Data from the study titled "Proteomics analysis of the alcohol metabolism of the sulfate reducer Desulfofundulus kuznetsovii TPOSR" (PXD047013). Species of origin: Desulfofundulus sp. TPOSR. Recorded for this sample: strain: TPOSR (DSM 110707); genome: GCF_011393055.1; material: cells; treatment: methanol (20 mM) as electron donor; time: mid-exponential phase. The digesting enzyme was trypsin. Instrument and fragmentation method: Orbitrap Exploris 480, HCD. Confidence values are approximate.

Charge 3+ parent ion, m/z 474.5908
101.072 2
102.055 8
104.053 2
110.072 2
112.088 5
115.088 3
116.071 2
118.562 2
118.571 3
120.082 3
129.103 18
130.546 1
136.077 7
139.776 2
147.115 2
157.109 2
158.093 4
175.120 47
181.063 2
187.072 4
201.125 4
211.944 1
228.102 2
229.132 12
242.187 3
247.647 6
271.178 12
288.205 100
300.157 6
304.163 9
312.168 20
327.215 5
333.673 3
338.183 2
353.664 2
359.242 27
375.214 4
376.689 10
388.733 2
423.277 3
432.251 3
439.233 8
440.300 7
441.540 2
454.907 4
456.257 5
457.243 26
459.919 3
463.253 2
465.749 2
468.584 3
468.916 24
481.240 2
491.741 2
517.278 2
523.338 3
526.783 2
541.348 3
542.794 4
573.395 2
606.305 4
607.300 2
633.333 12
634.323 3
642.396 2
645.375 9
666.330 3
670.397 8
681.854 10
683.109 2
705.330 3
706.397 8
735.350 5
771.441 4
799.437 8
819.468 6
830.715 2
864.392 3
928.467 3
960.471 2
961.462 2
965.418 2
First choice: RGLITEEERYR
Posterior probability: 0.99
Theoretical neutral mass: 1420.7423 Da | Share of listed intensity explained: 40% | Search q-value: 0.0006
Peak identities:
mz,ion
175.12,y1
468.92,prec-NH3 3+
312.17,y4 2+
271.18,b5 2+
633.33,y10 2+
376.69,y5 2+
102.06,Imm-E
670.40,b6
799.44,b7
136.08,Imm-Y
440.30,b4
247.65,y3 2+
735.35,y5-NH3
327.22,b3
112.09,Imm-R-NH3
606.31,y4-NH3
542.79,b9 2+
158.09,y1-NH3
771.44,a7
468.58,prec-H2O 3+
541.35,b5
864.39,y6-NH3
523.34,b5-H2O
423.28,b4-NH3
157.11,y1-H2O
338.18,y2
642.40,a6
491.74,y7 2+